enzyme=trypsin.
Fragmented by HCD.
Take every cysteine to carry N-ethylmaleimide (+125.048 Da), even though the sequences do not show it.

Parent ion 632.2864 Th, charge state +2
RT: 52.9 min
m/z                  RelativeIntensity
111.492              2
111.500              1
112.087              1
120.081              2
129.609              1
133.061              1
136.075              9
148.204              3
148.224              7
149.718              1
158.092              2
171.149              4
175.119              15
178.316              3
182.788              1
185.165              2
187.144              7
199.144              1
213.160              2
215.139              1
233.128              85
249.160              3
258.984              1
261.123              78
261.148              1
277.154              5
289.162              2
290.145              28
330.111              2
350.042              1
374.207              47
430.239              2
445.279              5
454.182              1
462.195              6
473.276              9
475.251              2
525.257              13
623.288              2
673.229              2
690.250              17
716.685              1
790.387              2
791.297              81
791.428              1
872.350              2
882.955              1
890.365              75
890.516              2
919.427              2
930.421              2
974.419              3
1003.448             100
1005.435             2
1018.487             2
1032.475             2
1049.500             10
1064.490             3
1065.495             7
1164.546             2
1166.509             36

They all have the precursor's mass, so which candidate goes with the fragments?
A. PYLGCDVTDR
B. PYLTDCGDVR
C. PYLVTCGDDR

The answer is C, PYLVTCGDDR.

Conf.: 0.99
Interpreted peaks: 112.087 is R-NH3 immonium, 136.075 is Y immonium, 158.092 is y1-NH3, 175.119 is y1, 185.165 is int(LV-CO), 213.160 is int(LV), 233.128 is a2, 249.160 is int(YL-CO), 261.123 is b2, 277.154 is int(YL), 290.145 is y2, 330.111 is int(TC), 374.207 is b3, 445.279 is a4, 462.195 is y4, 473.276 is b4, 673.229 is y5-NH3, 690.250 is y5, 791.297 is y6, 872.350 is y7-H2O, 890.365 is y7, 974.419 is b8, 1003.448 is y8, 1166.509 is y9